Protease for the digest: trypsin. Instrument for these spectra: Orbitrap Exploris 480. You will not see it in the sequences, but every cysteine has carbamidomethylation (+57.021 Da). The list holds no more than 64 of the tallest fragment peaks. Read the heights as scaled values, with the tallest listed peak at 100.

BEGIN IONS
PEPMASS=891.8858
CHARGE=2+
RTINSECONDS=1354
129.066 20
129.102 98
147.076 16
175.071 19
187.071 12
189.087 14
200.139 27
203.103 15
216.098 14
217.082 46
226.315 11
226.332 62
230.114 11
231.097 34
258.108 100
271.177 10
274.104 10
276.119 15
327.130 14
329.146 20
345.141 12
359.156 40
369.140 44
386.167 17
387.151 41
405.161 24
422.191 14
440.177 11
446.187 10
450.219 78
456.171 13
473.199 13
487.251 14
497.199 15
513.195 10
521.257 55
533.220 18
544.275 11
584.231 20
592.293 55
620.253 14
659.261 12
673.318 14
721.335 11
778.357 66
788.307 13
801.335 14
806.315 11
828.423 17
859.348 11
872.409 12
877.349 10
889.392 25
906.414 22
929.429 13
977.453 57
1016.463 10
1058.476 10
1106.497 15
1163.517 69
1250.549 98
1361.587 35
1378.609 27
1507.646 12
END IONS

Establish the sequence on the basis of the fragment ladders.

With a charge of 2+, the precursor at m/z 891.8858 amounts to 1781.757 Da as a neutral molecule.

y ladder, read from the C-terminal end, beginning with water plus a proton (19.018):
y? 450.219: +431.201 = a gap, not read here
y? 521.257: +71.038 = A
y? 592.293: +71.036 = A
y? 721.335: +129.042 = E
y? 778.357: +57.022 = G
y? 906.414: +128.057 = Q
y? 977.453: +71.039 = A
y? 1106.497: +129.044 = E
y? 1163.517: +57.020 = G
y? 1250.549: +87.032 = S
y? 1378.609: +128.060 = Q
y? 1507.646: +129.037 = E
Remaining mass between the last y ion and MH+: 275.12 = tentatively F + Q, or K + M(+15.99), order unknown

Here is the b series, read from the N-terminus and starting from a proton (1.007):
b2 175.071: +174.064 = maybe S + S
b3 276.119: +101.048 = T
b4 405.161: +129.042 = E
b5 533.220: +128.059 = Q
b6 620.253: +87.033 = S
b? 806.315: +186.062 = tentatively W, or A + D, or E + G, order unknown
b? 877.349: +71.034 = A

Together the steps give [174.064]TEQSGEAQGEAA[431.201], with each open stretch written as its mass.

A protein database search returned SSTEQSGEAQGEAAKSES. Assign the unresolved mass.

174.064: SS, 174.064 by calculation
431.201: KSES, 431.202 by calculation
Peptide mass: 1781.755 Da (calculated).

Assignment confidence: 0.99
Explained peaks: y4 450.219, y5 +A 521.257, y6 +A 592.293, y7 +E 721.335, y8 +G 778.357, y9 +Q 906.414, y10 +A 977.453, y11 +E 1106.497, y12 +G 1163.517, y13 +S 1250.549, y14 +Q 1378.609, y15 +E 1507.646, b2 +SS 175.071, b3 +T 276.119, b4 +E 405.161, b5 +Q 533.220, b6 +S 620.253, b8 +GE 806.315, b9 +A 877.349, y2-H2O 217.082, y9-NH3 889.392, y14-NH3 1361.587, b3-H2O 258.108, b4-H2O 387.151, b7-H2O 659.261, b8-H2O 788.307, b9-H2O 859.348, a2 147.076, internal GE 187.071, internal ST 189.087, internal AK 200.139, internal TE-CO 203.103, internal QS 216.098, internal TE 231.097, internal AAK 271.177, internal SGE 274.104, internal EQS-H2O 327.130, internal EAQ 329.146, internal EQS 345.141, internal TEQ 359.156, internal GEAQ 386.167, internal STEQ 446.187